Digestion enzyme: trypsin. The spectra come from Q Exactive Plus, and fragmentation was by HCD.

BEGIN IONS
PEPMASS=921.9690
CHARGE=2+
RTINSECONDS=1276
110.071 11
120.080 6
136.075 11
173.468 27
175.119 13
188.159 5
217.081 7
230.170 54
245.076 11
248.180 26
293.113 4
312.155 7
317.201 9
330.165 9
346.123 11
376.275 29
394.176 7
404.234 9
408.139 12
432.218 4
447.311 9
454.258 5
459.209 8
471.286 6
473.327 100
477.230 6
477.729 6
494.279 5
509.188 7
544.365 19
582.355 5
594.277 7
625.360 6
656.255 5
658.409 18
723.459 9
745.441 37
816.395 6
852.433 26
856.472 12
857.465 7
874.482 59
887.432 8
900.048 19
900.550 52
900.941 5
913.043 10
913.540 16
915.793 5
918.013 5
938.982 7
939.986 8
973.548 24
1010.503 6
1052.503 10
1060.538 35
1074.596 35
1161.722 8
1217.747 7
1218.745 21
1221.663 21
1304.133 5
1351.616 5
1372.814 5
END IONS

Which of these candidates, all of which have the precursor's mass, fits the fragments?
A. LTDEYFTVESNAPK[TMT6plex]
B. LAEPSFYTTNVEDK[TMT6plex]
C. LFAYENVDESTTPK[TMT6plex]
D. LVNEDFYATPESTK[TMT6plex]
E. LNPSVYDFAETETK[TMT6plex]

Option A: LTDEYFTVESNAPK[TMT6plex]. Matches (b and y ions) = 11 for A, 1 for B, 2 for C, 1 for D and 1 for E.

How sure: confident
Assignments: 120.080 (imm. F), 136.075 (imm. Y), 217.081 (int TD), 230.170 (intact tag), 245.076 (int DE), 293.113 (int EY), 312.155 (b3-H2O), 330.165 (b3), 346.123 (int TDE), 376.275 (y1), 408.139 (int DEY), 459.209 (b4), 473.327 (y2), 477.230 (int FTVE), 509.188 (int TDEY), 544.365 (y3), 658.409 (y4), 745.441 (y5), 856.472 (y6-H2O), 874.482 (y6), 973.548 (y7), 1074.596 (y8), 1221.663 (y9)